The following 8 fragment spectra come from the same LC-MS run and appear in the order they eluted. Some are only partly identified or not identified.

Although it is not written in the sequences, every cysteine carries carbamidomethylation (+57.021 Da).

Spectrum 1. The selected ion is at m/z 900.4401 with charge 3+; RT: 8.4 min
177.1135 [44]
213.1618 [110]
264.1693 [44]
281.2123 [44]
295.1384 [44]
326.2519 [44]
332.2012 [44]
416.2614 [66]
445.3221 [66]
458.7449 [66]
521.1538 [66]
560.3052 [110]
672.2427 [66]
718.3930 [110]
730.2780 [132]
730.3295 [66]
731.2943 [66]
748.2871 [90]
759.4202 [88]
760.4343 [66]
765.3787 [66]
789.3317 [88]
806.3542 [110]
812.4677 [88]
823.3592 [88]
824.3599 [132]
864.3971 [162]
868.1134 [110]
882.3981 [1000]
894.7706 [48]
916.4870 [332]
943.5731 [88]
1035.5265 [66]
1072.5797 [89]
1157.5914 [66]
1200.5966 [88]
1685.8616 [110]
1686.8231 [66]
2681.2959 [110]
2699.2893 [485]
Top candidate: LVLFGGATALEGNSGGTGT[+79.9663]PTSAGSAGIR [60%]; LVLFGGATALEGNSGGT[+79.9663]GTPTSAGSAGIR [25%]
Too few site-determining ions to place the modification firmly.
Assignments (best match): 416.26 y4, 560.31 y6 +GS, 718.39 y8 +SA, 916.49 y10 +PT, 458.74 y10^2, 213.16 b2 +LV, 326.25 b3 +L, 759.42 b8, 943.57 b10 +AL, 1072.58 b11 +E, 1157.59 y13-98, 765.38 y18-98^2, 812.47 b9-18, 1685.86 b19-98, 894.77 precursor-17^3, 2699.29 precursor, 760.43 b8 M+1

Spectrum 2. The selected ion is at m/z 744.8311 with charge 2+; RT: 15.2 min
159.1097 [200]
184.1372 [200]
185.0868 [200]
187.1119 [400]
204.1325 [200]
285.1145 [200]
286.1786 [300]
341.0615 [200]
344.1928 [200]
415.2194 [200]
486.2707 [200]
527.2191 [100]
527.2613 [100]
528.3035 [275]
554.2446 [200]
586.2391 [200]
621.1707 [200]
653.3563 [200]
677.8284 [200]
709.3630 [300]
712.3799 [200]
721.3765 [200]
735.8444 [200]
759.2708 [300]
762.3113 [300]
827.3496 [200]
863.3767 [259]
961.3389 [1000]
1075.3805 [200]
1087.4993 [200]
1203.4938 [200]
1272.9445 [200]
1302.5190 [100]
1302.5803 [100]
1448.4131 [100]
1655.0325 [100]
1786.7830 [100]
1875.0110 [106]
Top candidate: SVVELTTGSS[+79.9663]EDGK [45%]; SVVELTTGS[+79.9663]SEDGK [35%]; SVVELTT[+79.9663]GSSEDGK [10%]
Too few site-determining ions to place the modification firmly.
Assignments (best match): 204.13 y2 +GK, 759.27 y7, 961.34 y9 +TT, 1203.49 y11 +EL, 1302.52 y12 +V, 187.11 b2 +SV, 286.18 b3 +V, 415.22 b4 +E, 528.30 b5 +L, 762.31 y8-98, 863.38 y9-98, 712.38 b7-18, 159.11 a2, 735.84 precursor-18^2

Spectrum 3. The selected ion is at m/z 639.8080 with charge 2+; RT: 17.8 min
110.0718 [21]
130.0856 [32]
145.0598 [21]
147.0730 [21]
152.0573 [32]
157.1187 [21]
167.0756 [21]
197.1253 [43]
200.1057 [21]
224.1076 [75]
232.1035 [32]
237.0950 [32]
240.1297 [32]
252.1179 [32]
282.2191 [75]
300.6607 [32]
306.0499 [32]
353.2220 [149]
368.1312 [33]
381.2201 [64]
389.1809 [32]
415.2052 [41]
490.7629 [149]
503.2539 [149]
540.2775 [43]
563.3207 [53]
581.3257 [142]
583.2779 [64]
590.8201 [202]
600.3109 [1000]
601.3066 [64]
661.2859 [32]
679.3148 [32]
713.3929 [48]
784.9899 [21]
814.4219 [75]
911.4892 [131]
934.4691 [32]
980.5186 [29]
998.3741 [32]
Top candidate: SLS[+79.9663]PTLPPSGSR [95%]
Assignments: 503.25 y5, 600.31 y6 +P, 300.66 y6^2, 713.39 y7 +L, 814.42 y8 +T, 911.49 y9 +P, 368.13 b3 +SLS[+79.9663], 679.31 b6 +PTL, 389.18 y4-17, 583.28 y6-17, 980.52 y10-98, 490.76 y10-98^2, 581.33 b6-98, 661.29 b6-18, 590.82 precursor-98^2, 145.06 SG internal, 601.31 y6 M+1

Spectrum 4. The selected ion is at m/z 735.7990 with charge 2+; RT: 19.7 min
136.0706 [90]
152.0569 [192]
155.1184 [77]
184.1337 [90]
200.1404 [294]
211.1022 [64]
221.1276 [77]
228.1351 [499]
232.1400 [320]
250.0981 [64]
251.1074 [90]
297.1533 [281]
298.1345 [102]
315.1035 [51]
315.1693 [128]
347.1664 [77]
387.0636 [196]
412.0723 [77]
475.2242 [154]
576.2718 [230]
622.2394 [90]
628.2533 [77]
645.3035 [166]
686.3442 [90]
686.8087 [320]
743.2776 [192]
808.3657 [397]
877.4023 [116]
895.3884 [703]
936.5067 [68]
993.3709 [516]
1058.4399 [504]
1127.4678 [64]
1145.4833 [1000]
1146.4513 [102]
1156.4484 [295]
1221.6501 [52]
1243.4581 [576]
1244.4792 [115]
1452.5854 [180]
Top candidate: NLSYSYS[+79.9663]TGADGR [98%]
Assignments: 232.14 y2 +GR, 347.17 y3 +D, 475.22 y5 +GA, 576.27 y6 +T, 743.28 y7 +S[+79.9663], 993.37 y9 +SY, 1156.45 y10 +Y, 1243.46 y11 +S, 622.24 y11^2, 228.14 b2 +NL, 315.17 b3 +S, 645.30 y7-98, 808.37 y8-98, 895.39 y9-98, 1058.44 y10-98, 1145.48 y11-98, 211.10 b2-17, 297.15 b3-18, 298.13 b3-17, 200.14 a2, 686.81 precursor-98^2, 251.11 SY internal, 1244.48 y11 M+1

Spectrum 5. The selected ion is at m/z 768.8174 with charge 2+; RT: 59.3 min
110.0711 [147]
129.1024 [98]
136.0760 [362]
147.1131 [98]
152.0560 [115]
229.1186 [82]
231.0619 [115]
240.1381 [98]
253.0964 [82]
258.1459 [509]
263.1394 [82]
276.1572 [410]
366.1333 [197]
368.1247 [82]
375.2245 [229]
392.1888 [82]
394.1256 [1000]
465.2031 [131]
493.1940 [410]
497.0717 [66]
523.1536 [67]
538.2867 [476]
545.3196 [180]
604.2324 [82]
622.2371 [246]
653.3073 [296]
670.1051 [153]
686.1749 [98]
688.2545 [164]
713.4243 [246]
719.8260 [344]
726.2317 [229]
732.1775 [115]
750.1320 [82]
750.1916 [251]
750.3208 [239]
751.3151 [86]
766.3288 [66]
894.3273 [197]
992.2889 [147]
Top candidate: HDDSSDS[+79.9663]PAPVTTK [35%]; HDDSS[+79.9663]DSPAPVTTK [25%]; HDDS[+79.9663]SDSPAPVTTK [25%]
Too few site-determining ions to place the modification firmly.
Assignments (best match): 147.11 y1 +K, 545.32 y5, 713.42 y7 +PA, 253.10 b2 +HD, 368.12 b3 +D, 992.29 b9, 129.10 y1-18, 726.23 b7-98, 894.33 b9-98, 719.83 precursor-98^2, 110.07 H immonium

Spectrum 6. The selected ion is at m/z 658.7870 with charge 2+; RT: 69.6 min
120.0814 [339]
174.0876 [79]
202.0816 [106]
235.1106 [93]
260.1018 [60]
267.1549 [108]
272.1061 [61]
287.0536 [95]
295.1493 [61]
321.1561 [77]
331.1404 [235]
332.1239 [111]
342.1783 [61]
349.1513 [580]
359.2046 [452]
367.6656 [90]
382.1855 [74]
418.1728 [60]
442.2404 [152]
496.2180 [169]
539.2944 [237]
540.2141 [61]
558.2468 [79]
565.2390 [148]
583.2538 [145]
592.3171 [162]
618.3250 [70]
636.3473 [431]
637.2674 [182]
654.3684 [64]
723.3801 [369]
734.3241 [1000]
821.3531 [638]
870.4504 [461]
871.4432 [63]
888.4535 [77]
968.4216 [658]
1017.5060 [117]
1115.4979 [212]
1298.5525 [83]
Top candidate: NSFFSPPT[+79.9663]PSR [98%]
Assignments: 359.20 y3 +PSR, 540.21 y4 +T[+79.9663], 637.27 y5 +P, 734.32 y6 +P, 367.67 y6^2, 821.35 y7 +S, 968.42 y8 +F, 1115.50 y9 +F, 558.25 y9^2, 202.08 b2 +NS, 349.15 b3 +F, 496.22 b4 +F, 583.25 b5 +S, 342.18 y3-17, 442.24 y4-98, 539.29 y5-98, 636.35 y6-98, 723.38 y7-98, 870.45 y8-98, 1017.51 y9-98, 331.14 b3-18, 332.12 b3-17, 565.24 b5-18, 174.09 a2, 321.16 a3, 235.11 SF internal, 120.08 F immonium, 871.44 y8-98 M+1

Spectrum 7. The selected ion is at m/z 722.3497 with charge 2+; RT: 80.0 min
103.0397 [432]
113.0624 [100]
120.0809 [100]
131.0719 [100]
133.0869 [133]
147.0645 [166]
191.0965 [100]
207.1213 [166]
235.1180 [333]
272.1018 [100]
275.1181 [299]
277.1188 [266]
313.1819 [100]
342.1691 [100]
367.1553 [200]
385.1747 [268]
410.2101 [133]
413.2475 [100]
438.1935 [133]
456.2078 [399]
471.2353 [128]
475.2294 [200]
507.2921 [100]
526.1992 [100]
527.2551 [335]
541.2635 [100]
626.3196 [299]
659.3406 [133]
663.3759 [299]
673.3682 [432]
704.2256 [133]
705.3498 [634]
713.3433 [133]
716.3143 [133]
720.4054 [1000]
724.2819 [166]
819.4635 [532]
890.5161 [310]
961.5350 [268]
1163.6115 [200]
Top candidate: S[+79.9663]ISDAAVGGVNFVK [95%]
Assignments: 507.29 y4, 663.38 y6 +GV, 720.41 y7 +G, 819.46 y8 +V, 890.52 y9 +A, 961.54 y10 +A, 1163.61 y12 +SD, 724.28 b7, 385.17 b4-98, 456.21 b5-98, 527.26 b6-98, 626.32 b7-98, 673.37 precursor-98^2, 713.34 precursor-18^2, 313.18 VGGV internal, 120.08 F immonium

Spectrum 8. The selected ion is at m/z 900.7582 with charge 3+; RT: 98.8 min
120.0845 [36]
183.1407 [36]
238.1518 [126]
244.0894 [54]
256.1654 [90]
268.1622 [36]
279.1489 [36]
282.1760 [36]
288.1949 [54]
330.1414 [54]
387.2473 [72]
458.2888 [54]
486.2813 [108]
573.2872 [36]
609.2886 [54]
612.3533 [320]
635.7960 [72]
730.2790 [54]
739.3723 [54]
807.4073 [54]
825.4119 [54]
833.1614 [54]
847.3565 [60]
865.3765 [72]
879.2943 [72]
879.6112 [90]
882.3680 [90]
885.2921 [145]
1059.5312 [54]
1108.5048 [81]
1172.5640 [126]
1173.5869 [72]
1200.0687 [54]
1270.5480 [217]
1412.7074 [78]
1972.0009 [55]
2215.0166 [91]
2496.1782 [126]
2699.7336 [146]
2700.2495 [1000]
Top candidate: FGPLASGLENETTLPSYGSS[+79.9663]PPRDK [75%]; FGPLASGLENETTLPSYGS[+79.9663]SPPRDK [15%]
Too few site-determining ions to place the modification firmly.
Assignments (best match): 612.35 y5, 1270.55 y11, 635.80 y11^2, 2215.02 y20, 1200.07 y22^2 +LA, 2496.18 y23 +P, 486.28 b5, 573.29 b6 +S, 825.41 y8-98, 1172.56 y11-98, 1412.71 b14-18, 120.08 a1, 2700.25 precursor, 1173.59 y11-98 M+1

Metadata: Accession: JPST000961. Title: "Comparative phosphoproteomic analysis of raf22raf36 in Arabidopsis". The sample was sourced from Arabidopsis thaliana. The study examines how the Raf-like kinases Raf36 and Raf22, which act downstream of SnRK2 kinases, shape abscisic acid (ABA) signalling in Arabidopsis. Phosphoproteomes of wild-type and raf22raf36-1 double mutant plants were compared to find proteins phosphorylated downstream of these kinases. Phosphopeptide-enriched protein digests from Arabidopsis plants analysed by LC-MS/MS on a TripleTOF 5600. The peptides come from proteins digested with trypsin. Instrument of acquisition: TripleTOF 5600.